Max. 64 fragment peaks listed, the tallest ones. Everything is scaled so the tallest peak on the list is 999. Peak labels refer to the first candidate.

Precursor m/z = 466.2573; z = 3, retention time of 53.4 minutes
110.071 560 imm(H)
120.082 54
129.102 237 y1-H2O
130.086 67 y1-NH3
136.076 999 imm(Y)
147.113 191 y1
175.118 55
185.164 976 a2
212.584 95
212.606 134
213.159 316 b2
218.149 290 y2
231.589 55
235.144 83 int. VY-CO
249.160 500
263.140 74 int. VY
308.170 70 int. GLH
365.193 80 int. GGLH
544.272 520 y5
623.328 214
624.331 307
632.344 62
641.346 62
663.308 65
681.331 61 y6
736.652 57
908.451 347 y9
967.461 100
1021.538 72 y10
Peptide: IVYLGGLHPNDAK (0.99)
Mods: none
Chemical formula: C64H101N17O18
Theoretical neutral mass: 1395.7510 Da
Matched intensity: 74%
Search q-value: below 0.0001
Order not fixed by the main ion series: I1-V2, G5-L7, P9-D11

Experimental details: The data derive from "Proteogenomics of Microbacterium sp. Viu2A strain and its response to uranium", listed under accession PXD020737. The sample was taken from Microbacterium sp. Sample details: strain: Viu2A. Protease used: trypsin. These spectra were measured on Q Exactive HF.